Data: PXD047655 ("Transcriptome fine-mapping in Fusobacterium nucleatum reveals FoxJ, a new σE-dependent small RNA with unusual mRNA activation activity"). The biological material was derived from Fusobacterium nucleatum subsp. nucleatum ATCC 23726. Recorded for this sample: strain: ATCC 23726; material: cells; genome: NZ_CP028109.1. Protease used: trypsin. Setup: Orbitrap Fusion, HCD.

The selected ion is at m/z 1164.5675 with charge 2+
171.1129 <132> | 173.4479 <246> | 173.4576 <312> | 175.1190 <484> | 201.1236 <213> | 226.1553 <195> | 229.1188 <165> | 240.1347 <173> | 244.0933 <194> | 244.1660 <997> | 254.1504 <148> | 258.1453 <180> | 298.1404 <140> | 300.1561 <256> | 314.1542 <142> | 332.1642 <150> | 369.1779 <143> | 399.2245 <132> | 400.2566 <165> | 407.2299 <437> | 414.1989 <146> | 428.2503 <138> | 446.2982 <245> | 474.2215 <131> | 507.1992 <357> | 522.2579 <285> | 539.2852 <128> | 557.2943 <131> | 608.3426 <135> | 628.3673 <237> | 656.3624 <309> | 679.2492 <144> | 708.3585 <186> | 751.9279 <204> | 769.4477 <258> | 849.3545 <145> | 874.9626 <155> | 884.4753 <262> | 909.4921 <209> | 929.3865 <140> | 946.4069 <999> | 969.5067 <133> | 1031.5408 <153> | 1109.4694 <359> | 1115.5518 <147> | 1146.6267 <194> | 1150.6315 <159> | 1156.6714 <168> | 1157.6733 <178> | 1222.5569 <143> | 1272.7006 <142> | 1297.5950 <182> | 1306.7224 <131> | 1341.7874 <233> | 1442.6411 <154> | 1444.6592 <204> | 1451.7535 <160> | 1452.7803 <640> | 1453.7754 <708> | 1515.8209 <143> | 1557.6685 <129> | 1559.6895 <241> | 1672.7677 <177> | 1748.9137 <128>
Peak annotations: y2-H2O+ 226.16 | b2-H2O+ 240.13 | y2+ 244.17 | b2+ 258.15 | b3-NH3+ 298.14 | EGI internal 300.16 | GIEV internal 399.22 | a4+ 400.26 | y3+ 407.23 | b4+ 428.25 | y4+ 522.26 | b5-H2O+ 539.29 | b5+ 557.29 | a6+ 628.37 | b6+ 656.36 | y6+ 708.36 | b7+ 769.45 | b8+ 884.48 | b9+ 1031.54 | y11-H2O+ 1222.56 | y12+ 1297.60 | y13+ 1444.66 | y14+ 1559.69 | y15+ 1672.77
Likeliest peptide: KEGIEVIDFGTNSTESVDYPK - near certain, 99%
Elemental formula: C102H158N24O38 | Calculated mass: 2327.1169 Da | Mass error: +1.5 ppm | Explained intensity: 38% | Backbone bonds with an ion: 11 of 20 | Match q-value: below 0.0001 | From protein: Ribose-5-phosphate isomerase B (rpiB, D5RCQ0) | Residues: 25-45 | Taxon: Fusobacterium nucleatum | Order not fixed by the main ion series: K1-E2, G3-I4, G10-E15, S16-V17, P20-K21